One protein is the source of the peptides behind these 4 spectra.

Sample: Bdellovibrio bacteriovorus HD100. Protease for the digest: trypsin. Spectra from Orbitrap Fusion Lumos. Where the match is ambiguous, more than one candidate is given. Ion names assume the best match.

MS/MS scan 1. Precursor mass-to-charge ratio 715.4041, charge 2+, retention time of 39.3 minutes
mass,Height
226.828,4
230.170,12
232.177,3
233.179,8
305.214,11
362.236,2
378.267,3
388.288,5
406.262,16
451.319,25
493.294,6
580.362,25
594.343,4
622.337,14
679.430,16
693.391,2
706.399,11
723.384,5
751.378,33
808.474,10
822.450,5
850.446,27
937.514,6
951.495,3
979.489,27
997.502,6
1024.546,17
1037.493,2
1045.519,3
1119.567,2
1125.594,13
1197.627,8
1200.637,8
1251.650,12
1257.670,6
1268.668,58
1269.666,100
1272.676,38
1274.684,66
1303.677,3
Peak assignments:
| m/z | ion |
|---|---|
| 451.32 | y1 +K(tmtpro) |
| 580.36 | y2 +E |
| 679.43 | y3 +V |
| 808.47 | y4 +E |
| 937.51 | y5 +E |
| 1024.55 | y6 +S |
| 406.26 | b1 +(tmtpro)-T |
| 493.29 | b2 +S |
| 622.34 | b3 +E |
| 751.38 | b4 +E |
| 850.45 | b5 +V |
| 979.49 | b6 +E |
| 378.27 | a1 |
| 594.34 | a3 |
| 723.38 | a4 |
| 822.45 | a5 |
| 951.50 | a6 |
| 706.40 | precursor-H2O 2+ |
| 305.21 | tag ion |
Possible identities:
* (tmtpro)-TSEEVEK(tmtpro): 0.99

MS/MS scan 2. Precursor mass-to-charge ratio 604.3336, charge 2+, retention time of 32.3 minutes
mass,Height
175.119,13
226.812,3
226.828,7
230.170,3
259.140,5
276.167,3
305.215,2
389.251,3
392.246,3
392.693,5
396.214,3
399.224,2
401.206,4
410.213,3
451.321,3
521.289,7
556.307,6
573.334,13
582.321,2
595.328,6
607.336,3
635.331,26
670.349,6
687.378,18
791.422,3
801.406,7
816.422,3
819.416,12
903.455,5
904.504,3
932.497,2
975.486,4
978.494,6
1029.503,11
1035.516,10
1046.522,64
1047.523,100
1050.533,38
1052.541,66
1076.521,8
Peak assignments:
| m/z | ion |
|---|---|
| 175.12 | y1 +R |
| 276.17 | y2 +T |
| 389.25 | y3 +I |
| 573.33 | y5 +PS |
| 687.38 | y6 +N |
| 816.42 | y7 +E |
| 392.25 | b1 +(tmtpro)-S |
| 521.29 | b2 +E |
| 635.33 | b3 +N |
| 819.42 | b5 +PS |
| 932.50 | b6 +I |
| 259.14 | y2-NH3 |
| 556.31 | y5-NH3 |
| 670.35 | y6-NH3 |
| 801.41 | b5-H2O |
| 607.34 | a3 |
| 791.42 | a5 |
| 904.50 | a6 |
| 595.33 | precursor-H2O 2+ |
| 399.22 | internal PSIT |
| 305.22 | tag ion |
Possible identities:
* (tmtpro)-SENPSITR: 0.99

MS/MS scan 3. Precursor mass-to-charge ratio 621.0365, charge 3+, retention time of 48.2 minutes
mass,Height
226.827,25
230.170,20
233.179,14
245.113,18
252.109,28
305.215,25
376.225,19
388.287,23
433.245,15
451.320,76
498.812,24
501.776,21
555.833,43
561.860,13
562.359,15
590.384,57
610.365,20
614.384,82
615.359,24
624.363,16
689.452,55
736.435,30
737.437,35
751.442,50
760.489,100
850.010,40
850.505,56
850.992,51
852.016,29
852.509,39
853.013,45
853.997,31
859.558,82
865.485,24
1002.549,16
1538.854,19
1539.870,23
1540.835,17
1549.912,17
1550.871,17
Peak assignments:
| m/z | ion |
|---|---|
| 451.32 | y1 +K(tmtpro) |
| 614.38 | y2 +Y |
| 751.44 | y3 +H |
| 376.23 | y3 2+ |
| 865.49 | y4 +N |
| 433.25 | y4 2+ |
| 1002.55 | y5 +H |
| 501.78 | y5 2+ |
| 590.38 | b3 +(tmtpro)-TLA |
| 689.45 | b4 +V |
| 760.49 | b5 +A |
| 859.56 | b6 +V |
| 498.81 | b7 2+ +H |
| 555.83 | b8 2+ +N |
| 624.36 | b9 2+ +H |
| 615.36 | precursor-NH3 3+ |
| 252.11 | internal HN |
| 305.22 | tag ion |
Possible identities:
* (tmtpro)-TLAVAVHNHYK(tmtpro): 0.99

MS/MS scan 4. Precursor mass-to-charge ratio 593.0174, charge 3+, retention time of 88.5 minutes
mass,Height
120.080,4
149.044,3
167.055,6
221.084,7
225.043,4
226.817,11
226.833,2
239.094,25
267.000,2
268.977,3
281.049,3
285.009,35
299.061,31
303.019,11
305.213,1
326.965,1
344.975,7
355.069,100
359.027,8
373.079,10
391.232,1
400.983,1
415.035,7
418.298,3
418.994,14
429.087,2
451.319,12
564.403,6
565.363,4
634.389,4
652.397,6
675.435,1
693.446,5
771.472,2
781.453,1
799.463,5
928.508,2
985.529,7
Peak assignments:
| m/z | ion |
|---|---|
| 451.32 | y1 +K(tmtpro) |
| 564.40 | y2 +L |
| 693.45 | y3 +E |
| 418.30 | b1 +(tmtpro)-L |
| 565.36 | b2 +F |
| 652.40 | b3 +S |
| 799.46 | b4 +F |
| 928.51 | b5 +E |
| 985.53 | b6 +G |
| 675.44 | y3-H2O |
| 634.39 | b3-H2O |
| 781.45 | b4-H2O |
| 771.47 | a4 |
| 120.08 | imm(F) |
| 305.21 | tag ion |
Possible identities:
* (tmtpro)-LFSFEGVELK(tmtpro): 0.99

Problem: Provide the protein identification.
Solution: ATP-dependent Clp protease ATP-binding subunit ClpX (clpX, Q6MH12).

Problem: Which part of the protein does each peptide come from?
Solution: TLAVAVHNHYK (84-94), SENPSITR (193-200), TSEEVEK (275-281), LFSFEGVELK (339-348).

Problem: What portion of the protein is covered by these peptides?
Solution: 36 of 431 residues, which is 8%.